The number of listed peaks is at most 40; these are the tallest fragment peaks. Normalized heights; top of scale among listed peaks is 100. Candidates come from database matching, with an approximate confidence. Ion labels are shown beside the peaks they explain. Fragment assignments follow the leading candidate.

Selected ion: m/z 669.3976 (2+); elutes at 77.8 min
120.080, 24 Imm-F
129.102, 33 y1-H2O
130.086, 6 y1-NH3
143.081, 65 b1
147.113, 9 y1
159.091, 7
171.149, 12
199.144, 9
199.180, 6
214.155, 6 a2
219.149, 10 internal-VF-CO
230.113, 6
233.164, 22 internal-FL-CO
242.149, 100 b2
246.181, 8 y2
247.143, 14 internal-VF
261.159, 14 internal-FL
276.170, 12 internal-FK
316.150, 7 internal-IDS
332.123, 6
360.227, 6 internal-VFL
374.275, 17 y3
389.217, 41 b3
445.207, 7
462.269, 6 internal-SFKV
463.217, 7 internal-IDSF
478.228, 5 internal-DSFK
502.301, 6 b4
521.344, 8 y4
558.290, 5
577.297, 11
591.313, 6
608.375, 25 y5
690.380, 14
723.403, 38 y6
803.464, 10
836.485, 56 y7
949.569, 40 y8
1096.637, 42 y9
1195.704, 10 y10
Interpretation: (+43.01)-VVFLIDSFKVK (very high, 99%)
Formula: C65H104N14O16 | Calculated monoisotopic mass: 1336.7755 Da | Precursor mass error: +3.9 ppm | Intensity explained: 86% | Bonds covered: 10 of 10 | Measured neutral mass: 1336.781 Da

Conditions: Derived from Homo sapiens. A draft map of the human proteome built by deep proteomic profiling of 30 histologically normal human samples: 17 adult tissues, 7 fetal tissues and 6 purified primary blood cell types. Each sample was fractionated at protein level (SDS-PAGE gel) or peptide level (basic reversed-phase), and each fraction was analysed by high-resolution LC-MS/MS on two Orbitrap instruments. The sample: clinical group: histologically normal; time: fetal; material: testis; extract: basic reversed-phase peptide fractionation; method: basic reversed-phase fractionation, LTQ Orbitrap Elite; fraction: 07. The peptides come from proteins digested with trypsin. MS/MS fragmentation: HCD.